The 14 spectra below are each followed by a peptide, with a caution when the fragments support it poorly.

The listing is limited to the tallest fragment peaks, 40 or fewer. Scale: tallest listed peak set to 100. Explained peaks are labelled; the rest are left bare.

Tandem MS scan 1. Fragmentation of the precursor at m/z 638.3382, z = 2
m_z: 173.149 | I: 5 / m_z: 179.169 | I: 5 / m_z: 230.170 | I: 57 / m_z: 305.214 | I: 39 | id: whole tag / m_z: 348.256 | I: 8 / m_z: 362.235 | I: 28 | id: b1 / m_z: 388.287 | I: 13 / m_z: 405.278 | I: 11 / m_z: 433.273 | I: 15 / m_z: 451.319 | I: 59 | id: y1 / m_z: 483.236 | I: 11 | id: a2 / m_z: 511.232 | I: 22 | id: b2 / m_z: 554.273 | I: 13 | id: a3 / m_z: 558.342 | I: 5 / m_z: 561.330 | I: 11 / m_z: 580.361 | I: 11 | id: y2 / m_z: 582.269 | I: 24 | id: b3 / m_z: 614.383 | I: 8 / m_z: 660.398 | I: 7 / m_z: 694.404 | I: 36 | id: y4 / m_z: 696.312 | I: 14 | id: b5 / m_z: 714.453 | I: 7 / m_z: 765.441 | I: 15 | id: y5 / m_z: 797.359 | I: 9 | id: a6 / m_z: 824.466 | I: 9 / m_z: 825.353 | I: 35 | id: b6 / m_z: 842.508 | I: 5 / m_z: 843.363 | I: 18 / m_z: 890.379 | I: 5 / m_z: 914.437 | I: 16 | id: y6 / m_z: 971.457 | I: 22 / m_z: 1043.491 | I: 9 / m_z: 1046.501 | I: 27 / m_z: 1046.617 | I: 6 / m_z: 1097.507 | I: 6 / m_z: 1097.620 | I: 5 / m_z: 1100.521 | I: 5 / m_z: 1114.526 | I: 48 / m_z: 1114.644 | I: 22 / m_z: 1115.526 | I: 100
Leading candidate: [+304.2071]-GC[+45.9877]AGGEK[+304.2071]
Confidence in the match: very likely, 90%
Could also be: none

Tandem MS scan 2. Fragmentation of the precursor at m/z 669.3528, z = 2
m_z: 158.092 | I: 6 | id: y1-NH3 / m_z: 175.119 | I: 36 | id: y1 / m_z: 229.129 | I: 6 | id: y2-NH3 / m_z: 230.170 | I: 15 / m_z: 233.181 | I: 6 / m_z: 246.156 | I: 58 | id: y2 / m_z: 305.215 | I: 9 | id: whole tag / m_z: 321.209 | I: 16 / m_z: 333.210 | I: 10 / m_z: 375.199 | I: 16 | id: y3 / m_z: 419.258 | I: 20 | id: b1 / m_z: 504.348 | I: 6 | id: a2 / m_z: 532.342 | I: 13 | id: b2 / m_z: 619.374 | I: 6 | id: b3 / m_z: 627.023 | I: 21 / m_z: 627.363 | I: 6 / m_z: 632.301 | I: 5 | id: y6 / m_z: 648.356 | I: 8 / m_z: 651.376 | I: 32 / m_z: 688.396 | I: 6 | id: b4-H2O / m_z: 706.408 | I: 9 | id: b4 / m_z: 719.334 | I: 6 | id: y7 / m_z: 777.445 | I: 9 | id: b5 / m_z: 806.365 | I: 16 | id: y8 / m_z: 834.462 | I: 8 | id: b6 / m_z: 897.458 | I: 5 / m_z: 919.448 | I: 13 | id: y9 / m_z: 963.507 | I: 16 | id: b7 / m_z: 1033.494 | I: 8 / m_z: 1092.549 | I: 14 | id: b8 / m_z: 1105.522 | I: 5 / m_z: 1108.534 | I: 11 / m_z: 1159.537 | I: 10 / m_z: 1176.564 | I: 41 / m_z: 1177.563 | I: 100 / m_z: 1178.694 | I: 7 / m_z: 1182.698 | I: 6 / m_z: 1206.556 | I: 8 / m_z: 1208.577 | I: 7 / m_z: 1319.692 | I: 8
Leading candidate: [+304.2071]-NLSSAGEEAR
Confidence in the match: near certain, 99%
Could also be: none
Elemental formula: C48[13C]7H93N15[15N]2O21 | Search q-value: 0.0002

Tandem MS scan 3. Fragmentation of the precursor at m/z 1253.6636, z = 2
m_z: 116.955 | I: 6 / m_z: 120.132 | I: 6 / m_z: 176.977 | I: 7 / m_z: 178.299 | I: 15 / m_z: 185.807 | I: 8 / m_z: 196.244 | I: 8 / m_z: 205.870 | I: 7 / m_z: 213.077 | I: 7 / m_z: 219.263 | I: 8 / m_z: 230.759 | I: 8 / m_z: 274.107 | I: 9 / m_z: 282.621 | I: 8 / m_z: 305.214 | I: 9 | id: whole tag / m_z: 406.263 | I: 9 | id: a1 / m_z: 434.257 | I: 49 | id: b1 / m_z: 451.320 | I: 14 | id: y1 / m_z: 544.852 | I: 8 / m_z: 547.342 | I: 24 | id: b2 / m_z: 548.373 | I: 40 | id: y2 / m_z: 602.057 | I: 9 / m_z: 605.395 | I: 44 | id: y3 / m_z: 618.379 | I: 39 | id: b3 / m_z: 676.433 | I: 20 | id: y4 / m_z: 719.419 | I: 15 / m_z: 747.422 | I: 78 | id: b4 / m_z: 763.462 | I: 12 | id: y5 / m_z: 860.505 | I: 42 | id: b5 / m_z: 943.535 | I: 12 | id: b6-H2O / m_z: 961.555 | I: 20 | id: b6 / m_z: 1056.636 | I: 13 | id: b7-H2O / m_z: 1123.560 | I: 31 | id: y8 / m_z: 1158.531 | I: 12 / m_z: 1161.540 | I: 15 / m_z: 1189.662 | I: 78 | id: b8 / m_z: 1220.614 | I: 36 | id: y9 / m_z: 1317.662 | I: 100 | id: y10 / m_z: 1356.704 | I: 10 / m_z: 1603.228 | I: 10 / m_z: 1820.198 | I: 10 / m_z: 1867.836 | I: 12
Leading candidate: [+304.2071]-ELAEITLDPPPNC[+45.9877]SAGPK[+304.2071]
Confidence in the match: very likely, 90%
Could also be: none

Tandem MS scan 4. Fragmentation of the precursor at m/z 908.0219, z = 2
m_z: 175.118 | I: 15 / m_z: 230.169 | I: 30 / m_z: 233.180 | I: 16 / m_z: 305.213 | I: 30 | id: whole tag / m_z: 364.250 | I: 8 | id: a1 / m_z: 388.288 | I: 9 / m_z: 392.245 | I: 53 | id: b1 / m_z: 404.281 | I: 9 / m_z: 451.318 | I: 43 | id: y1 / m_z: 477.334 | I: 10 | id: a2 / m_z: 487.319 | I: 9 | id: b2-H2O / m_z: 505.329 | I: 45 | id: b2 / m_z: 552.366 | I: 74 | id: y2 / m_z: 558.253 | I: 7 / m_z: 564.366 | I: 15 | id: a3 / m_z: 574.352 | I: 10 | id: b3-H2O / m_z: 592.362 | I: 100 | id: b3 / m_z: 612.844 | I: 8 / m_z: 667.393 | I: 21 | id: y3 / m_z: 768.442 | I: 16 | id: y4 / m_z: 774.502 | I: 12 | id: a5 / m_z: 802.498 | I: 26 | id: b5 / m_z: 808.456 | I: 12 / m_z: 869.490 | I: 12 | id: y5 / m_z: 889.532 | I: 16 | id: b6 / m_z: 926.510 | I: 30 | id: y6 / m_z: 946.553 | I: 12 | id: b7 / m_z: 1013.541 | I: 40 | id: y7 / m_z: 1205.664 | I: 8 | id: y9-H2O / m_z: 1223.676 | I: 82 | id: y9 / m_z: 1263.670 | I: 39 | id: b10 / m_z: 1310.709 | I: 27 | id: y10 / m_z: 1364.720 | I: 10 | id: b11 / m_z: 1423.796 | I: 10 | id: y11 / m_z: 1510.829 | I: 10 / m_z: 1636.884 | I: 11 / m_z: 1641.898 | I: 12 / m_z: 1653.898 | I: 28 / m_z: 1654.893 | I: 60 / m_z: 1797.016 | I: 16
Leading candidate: [+304.2071]-SLSPLSGTTDTK[+304.2071]
Confidence in the match: near certain, 99%
Could also be: none
Elemental formula: C66[13C]14H137N15[15N]4O27 | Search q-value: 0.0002

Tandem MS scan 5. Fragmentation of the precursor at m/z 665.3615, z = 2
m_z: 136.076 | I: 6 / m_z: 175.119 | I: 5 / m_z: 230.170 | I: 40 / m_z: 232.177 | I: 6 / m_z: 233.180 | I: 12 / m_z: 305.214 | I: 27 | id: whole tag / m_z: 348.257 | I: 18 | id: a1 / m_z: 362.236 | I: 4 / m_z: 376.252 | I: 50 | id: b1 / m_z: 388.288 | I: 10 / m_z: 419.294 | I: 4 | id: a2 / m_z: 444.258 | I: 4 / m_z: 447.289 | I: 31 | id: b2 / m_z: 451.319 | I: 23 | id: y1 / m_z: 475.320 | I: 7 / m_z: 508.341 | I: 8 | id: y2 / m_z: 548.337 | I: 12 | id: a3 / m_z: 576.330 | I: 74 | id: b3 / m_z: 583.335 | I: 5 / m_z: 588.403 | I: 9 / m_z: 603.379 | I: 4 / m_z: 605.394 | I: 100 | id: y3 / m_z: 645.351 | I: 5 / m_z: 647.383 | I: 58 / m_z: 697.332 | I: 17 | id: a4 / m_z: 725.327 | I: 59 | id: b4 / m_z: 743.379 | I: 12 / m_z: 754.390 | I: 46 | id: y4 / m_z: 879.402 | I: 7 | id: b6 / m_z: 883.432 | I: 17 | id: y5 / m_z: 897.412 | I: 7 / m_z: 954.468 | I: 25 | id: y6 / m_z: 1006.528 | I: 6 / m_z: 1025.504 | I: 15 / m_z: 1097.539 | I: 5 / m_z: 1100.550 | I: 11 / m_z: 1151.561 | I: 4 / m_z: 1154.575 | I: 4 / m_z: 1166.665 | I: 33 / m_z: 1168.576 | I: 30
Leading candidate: [+304.2071]-AAEC[+45.9877]PGK[+304.2071]
Confidence in the match: very likely, 90%
Could also be: none

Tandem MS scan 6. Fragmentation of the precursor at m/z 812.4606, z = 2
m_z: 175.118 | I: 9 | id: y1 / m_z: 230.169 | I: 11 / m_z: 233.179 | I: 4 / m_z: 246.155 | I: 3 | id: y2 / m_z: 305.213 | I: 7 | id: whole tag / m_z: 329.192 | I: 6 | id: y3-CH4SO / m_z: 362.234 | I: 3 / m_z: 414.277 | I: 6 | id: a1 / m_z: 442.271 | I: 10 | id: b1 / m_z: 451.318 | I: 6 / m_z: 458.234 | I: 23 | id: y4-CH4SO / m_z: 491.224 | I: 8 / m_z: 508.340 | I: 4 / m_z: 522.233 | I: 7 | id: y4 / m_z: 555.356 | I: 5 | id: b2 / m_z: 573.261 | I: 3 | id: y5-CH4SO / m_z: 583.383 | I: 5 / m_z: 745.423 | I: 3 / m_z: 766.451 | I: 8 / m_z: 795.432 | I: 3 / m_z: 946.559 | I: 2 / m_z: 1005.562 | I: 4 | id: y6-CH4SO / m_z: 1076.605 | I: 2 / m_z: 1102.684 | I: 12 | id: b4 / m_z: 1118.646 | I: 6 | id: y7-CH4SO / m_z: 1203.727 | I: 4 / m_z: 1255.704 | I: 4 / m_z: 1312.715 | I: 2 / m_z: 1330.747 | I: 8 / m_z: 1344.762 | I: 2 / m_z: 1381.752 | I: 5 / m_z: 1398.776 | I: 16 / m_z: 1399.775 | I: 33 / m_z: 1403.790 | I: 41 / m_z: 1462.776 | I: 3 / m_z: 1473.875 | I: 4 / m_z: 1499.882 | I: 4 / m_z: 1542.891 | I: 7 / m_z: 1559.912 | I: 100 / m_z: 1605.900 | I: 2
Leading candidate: [+304.2071]-HLK[+304.2071]DEM[+15.9949]AR
Confidence in the match: very likely, 90%
Could also be: none
Elemental formula: C57[13C]14H120N16[15N]4O20S | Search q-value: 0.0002

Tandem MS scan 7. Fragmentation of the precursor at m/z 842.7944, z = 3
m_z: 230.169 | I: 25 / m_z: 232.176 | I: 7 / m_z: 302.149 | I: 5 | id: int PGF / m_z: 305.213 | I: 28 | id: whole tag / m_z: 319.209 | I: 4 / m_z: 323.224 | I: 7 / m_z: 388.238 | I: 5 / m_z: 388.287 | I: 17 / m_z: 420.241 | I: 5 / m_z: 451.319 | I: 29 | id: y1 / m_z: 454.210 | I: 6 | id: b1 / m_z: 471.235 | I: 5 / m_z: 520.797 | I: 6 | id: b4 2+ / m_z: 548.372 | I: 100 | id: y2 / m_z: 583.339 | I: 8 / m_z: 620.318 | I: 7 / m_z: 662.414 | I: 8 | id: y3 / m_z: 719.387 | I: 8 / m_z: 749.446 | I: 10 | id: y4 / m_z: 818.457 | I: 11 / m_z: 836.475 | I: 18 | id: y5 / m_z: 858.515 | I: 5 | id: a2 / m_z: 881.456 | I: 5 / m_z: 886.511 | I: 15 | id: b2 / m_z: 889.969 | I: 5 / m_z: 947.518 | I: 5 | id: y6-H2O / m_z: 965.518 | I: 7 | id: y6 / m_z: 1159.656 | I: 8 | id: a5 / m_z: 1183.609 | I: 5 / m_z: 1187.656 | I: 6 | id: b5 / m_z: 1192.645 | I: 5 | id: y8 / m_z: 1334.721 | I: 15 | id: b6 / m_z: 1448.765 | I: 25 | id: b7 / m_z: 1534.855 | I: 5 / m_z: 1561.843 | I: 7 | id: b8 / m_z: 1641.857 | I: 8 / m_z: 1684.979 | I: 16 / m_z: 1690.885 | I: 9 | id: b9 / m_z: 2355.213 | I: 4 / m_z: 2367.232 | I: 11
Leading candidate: [+304.2071]-C[+45.9877]K[+304.2071]PGFFNLESSNPK[+304.2071]
Confidence in the match: very likely, 90%
Could also be: none

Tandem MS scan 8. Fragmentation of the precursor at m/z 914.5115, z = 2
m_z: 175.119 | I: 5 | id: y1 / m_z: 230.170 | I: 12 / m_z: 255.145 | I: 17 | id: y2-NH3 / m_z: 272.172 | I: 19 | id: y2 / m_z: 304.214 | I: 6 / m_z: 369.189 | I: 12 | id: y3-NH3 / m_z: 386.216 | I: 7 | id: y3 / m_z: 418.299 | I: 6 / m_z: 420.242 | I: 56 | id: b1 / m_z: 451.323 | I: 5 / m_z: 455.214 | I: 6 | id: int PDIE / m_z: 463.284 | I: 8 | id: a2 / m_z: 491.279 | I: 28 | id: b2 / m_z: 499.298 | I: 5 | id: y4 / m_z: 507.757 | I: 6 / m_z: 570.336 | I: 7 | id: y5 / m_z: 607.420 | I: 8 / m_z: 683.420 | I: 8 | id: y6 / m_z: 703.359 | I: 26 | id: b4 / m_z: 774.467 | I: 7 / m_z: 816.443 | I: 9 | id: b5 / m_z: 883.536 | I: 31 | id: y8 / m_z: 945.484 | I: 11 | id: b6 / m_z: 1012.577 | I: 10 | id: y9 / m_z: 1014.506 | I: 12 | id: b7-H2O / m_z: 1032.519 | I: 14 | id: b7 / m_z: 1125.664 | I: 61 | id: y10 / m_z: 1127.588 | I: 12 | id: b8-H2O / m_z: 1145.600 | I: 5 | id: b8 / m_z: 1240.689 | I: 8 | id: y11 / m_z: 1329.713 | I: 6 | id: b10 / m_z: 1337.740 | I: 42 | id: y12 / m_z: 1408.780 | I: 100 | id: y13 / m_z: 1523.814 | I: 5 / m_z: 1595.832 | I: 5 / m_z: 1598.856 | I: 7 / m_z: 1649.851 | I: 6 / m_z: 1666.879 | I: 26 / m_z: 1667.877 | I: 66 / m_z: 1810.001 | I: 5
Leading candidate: [+304.2071]-DAPDIESILALNPR
Confidence in the match: near certain, 99%
Could also be: none
Elemental formula: C74[13C]7H135N19[15N]2O26 | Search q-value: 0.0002

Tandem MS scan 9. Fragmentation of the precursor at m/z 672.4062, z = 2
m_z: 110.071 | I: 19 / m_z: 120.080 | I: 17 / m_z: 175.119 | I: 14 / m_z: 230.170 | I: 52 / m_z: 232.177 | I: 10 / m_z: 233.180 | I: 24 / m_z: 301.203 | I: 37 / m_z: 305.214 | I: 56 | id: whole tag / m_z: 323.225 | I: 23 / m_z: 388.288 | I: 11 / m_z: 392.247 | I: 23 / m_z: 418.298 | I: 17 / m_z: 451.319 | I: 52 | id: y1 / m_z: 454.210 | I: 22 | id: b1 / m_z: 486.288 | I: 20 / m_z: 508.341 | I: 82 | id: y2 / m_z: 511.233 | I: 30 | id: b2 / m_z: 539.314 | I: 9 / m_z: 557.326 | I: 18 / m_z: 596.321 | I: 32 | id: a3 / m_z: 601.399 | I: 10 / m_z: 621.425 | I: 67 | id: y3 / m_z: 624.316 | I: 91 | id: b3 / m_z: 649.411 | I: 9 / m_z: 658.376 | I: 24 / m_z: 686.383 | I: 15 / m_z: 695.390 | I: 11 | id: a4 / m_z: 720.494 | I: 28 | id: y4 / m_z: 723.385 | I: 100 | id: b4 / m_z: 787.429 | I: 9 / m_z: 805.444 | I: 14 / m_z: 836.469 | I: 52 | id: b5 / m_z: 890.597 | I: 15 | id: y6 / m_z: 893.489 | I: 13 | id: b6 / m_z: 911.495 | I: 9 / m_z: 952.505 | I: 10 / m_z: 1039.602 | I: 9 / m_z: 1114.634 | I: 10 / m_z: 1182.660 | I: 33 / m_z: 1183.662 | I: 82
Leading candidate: [+304.2071]-C[+45.9877]GLVIGK[+304.2071]
Confidence in the match: very likely, 90%
Could also be: none

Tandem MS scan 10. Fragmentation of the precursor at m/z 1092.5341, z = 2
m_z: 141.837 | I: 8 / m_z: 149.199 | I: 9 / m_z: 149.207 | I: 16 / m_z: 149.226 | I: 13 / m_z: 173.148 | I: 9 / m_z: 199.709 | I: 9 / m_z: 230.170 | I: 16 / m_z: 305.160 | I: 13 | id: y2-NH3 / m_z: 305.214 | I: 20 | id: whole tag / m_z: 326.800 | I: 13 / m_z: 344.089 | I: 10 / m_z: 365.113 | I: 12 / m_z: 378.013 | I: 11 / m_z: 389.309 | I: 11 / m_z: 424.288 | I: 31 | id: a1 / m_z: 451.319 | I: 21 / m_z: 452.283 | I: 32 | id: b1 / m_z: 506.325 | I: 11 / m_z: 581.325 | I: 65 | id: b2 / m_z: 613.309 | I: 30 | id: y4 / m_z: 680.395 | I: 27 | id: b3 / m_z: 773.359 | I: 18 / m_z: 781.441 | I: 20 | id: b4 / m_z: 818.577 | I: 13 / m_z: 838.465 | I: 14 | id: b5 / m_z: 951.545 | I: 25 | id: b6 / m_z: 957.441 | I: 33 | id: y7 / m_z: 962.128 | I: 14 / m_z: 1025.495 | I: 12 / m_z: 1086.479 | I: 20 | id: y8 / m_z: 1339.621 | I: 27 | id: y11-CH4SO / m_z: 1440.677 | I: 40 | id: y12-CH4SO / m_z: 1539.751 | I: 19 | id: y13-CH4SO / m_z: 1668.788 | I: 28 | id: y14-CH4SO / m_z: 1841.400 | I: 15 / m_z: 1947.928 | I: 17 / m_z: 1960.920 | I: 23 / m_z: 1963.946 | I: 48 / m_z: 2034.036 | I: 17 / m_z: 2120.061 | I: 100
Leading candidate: [+304.2071]-FEVTGLM[+15.9949]ENTEYQFR
Confidence in the match: near certain, 99%
Could also be: none
Elemental formula: C91[13C]7H147N21[15N]2O31S | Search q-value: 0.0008

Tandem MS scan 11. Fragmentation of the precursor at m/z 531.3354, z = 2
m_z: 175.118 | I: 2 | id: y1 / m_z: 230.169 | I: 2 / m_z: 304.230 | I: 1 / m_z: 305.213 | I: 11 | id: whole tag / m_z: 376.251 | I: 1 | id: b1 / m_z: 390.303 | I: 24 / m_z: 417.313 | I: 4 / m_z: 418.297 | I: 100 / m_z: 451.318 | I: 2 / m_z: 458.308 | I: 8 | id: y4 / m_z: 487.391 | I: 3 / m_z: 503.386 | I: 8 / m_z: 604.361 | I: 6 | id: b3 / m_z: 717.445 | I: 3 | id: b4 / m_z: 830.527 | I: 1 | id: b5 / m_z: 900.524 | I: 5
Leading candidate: [+304.2071]-ALDLLGR
Confidence in the match: likely, 80%
Could also be: [+304.2071]-AIDLLGR - long shot, 5%
Leucine and isoleucine cannot be told apart here.

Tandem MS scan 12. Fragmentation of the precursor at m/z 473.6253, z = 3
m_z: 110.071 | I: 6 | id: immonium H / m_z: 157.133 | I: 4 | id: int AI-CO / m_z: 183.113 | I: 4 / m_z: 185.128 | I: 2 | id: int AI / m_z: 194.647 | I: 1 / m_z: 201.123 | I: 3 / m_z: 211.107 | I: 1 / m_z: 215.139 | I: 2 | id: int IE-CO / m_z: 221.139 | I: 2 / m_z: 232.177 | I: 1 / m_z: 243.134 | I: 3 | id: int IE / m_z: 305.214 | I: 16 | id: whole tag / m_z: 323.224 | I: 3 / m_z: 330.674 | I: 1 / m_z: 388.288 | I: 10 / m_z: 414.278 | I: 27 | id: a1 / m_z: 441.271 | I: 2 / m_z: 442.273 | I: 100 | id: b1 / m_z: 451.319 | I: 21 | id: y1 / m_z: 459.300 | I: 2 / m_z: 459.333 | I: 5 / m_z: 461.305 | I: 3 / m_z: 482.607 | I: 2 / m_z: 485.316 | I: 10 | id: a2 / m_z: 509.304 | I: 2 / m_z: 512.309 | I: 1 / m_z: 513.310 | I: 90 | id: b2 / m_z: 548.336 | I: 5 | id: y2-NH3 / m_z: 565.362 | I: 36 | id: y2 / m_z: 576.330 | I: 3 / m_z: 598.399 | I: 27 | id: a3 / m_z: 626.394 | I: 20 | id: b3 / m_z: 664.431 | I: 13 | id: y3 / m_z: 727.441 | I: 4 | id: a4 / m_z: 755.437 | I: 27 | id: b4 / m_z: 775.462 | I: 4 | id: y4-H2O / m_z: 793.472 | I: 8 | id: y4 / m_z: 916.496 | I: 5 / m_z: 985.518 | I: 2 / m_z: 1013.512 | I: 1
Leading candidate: [+304.2071]-HAIEVNK[+304.2071]
Confidence in the match: near certain, 99%
Could also be: none
Elemental formula: C51[13C]14H109N13[15N]4O17 | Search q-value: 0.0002

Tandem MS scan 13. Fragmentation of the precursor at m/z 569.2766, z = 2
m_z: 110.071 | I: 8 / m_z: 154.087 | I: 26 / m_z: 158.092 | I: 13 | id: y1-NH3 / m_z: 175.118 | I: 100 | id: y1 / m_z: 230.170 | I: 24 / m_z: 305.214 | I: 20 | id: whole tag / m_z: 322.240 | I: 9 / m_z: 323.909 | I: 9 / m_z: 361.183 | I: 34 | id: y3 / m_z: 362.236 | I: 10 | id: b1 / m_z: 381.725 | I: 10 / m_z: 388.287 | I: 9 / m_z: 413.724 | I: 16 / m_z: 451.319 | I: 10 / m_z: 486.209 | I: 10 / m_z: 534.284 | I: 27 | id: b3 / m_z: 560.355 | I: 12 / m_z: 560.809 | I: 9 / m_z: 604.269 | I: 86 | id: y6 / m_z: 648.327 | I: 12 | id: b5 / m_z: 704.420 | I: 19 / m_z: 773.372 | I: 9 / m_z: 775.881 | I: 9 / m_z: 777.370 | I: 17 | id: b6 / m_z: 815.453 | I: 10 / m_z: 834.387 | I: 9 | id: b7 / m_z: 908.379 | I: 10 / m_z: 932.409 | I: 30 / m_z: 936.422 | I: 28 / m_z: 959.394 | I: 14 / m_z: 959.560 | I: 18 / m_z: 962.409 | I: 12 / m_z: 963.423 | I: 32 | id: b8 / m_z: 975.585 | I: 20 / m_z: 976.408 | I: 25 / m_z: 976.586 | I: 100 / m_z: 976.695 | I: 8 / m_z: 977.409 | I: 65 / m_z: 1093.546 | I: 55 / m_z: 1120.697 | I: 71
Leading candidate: [+304.2071]-GGDGGEGER
Confidence in the match: near certain, 99%
Could also be: none
Elemental formula: C38[13C]7H73N13[15N]2O19 | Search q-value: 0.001

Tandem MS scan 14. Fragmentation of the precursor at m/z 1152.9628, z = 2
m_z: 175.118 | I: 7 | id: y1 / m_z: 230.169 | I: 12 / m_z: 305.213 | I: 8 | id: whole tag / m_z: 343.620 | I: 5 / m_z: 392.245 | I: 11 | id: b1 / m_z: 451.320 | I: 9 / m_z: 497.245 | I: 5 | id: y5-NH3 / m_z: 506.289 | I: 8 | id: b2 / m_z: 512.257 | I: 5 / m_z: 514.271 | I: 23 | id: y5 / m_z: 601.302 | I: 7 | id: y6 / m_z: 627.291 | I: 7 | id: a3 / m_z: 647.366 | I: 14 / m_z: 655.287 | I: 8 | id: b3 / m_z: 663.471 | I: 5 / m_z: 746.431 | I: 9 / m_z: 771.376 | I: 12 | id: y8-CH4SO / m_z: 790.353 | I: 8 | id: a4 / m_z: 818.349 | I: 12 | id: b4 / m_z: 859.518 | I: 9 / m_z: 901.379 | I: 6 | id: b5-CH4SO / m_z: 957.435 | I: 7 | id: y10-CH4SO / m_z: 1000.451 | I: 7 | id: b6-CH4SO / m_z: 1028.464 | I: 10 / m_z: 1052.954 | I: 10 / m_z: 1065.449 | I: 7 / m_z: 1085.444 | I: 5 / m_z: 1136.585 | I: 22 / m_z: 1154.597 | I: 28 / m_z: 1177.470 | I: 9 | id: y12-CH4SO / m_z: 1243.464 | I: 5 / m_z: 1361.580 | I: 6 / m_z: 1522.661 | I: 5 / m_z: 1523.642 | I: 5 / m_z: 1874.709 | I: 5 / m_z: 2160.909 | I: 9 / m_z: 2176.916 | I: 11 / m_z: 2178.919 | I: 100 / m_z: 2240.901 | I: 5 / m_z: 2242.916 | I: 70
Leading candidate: [+304.2071]-SNC[+45.9877]YM[+15.9949]VC[+45.9877]AGESM[+15.9949]SPGQGR
Confidence in the match: very likely, 90%
Could also be: none

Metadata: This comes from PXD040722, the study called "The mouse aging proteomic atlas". Source species: Mus musculus. The digesting enzyme was trypsin. Which instrument? Orbitrap Fusion Lumos.